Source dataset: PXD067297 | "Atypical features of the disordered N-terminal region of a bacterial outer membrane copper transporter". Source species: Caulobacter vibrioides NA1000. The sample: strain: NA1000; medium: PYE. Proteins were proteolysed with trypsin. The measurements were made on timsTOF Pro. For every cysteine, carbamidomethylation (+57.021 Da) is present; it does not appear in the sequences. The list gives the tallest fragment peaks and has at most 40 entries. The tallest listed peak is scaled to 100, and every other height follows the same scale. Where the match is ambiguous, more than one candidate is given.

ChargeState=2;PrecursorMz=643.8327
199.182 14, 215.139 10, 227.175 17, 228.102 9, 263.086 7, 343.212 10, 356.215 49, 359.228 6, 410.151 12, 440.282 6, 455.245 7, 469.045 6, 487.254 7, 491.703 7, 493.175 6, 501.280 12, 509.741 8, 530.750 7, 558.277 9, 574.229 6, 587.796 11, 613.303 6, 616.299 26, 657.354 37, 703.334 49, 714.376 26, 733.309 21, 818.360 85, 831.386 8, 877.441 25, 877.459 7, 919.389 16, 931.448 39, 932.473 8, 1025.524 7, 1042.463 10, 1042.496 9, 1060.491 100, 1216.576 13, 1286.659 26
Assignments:
y3: 343.21
y5: 501.28
y6: 616.30
y7: 703.33
y8: 818.36
y9: 931.45
y10: 1060.49
y10++: 530.75
b2: 227.18
b3: 356.22
y10-H2O: 1042.50
a2: 199.18
p: 1286.66
Shortlist: {"LIEIDSDSAPAR": "secure"}
Theoretical neutral mass: 1285.6514 Da; Precursor error: -0.4 ppm; Matched intensity: 59%; Cleavages seen: 7 of 11; Protein match: ABC transporter ATP-binding protein (CCNA_01769, A0A0H3C913); Neutral mass: 1285.651 Da; Order taken from the database: S8-A9, P10-R12